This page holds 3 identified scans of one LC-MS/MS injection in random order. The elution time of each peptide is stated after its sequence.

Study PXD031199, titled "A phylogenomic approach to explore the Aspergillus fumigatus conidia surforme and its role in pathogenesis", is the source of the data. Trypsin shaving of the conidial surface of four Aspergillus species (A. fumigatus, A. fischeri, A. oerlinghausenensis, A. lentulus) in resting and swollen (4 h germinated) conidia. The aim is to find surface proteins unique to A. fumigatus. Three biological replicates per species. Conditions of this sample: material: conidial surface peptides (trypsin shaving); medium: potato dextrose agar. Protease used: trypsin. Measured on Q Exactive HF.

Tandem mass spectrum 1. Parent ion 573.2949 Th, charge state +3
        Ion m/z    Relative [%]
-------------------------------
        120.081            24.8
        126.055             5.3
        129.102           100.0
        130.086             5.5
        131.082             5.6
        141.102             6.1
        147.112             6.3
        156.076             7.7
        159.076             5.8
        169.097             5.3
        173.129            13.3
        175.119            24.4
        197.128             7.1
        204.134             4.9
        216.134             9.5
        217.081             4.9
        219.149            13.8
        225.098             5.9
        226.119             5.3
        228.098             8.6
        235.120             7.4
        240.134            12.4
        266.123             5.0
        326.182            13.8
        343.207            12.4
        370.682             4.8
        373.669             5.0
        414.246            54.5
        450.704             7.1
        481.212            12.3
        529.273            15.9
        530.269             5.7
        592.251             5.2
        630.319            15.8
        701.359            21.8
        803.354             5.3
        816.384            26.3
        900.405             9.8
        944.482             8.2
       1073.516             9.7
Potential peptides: {"ASKGTSIEKDATDAPAR": "almost certain"}
Labelled peaks: 175.119 y(1) +R | 343.207 y(3) +PA | 414.246 y(4) +A | 529.273 y(5) +D | 630.319 y(6) +T | 701.359 y(7) +A | 816.384 y(8) +D | 944.482 y(9) +K | 1073.516 y(10) +E | 159.076 b(2) +AS | 326.182 b(4)-H2O | 131.082 a(2) | 141.102 int AP-CO | 169.097 int AP | 216.134 int SK | 217.081 int TD | 240.134 int APA
RT (min): 24.8

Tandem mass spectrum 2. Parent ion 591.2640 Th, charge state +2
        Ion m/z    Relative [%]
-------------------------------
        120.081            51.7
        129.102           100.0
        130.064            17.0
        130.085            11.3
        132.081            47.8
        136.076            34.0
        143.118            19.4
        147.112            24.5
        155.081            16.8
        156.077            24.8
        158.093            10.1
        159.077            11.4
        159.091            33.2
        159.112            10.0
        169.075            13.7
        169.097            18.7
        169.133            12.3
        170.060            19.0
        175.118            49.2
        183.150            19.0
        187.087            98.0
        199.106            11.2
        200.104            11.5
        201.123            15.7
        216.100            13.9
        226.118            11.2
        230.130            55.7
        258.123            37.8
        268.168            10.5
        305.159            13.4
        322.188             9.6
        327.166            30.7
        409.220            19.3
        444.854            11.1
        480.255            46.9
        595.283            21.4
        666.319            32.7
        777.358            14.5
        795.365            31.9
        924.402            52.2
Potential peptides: {"AWEEADASFR": "almost certain"}
Labelled peaks: 175.118 y(1) +R | 322.188 y(2) +F | 409.220 y(3) +S | 480.255 y(4) +A | 595.283 y(5) +D | 666.319 y(6) +A | 795.365 y(7) +E | 924.402 y(8) +E | 258.123 b(2) +AW | 158.093 y(1)-NH3 | 305.159 y(2)-NH3 | 777.358 y(7)-H2O | 230.130 a(2) | 159.077 int AS | 120.081 F immonium | 159.091 W immonium
RT (min): 42.5

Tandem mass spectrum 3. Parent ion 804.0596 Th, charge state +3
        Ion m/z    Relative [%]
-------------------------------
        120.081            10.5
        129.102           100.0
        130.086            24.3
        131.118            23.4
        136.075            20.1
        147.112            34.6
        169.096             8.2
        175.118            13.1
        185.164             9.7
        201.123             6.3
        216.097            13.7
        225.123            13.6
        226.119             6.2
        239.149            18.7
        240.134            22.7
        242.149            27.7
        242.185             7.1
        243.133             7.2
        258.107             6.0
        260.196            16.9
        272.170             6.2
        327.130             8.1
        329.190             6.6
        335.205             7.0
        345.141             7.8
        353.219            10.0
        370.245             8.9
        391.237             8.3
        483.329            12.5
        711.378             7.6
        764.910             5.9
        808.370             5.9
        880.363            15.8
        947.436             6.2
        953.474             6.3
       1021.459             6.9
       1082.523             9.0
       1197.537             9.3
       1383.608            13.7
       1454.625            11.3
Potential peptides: {"IQKLESQEAGEDENREYMLK": "almost certain"}
Labelled peaks: 147.112 y(1) +K | 260.196 y(2) +L | 391.237 y(3) +M | 953.474 y(7) | 1082.523 y(8) +E | 1197.537 y(9) +D | 1383.608 y(11) +GE | 242.149 b(2) +IQ | 370.245 b(3) +K | 483.329 b(4) +L | 129.102 y(1)-H2O | 130.086 y(1)-NH3 | 242.185 y(2)-H2O | 225.123 b(2)-NH3 | 353.219 b(3)-NH3 | 258.107 int EAG | 327.130 int ESQ-H2O | 345.141 int ESQ | 136.075 Y immonium
RT (min): 41.9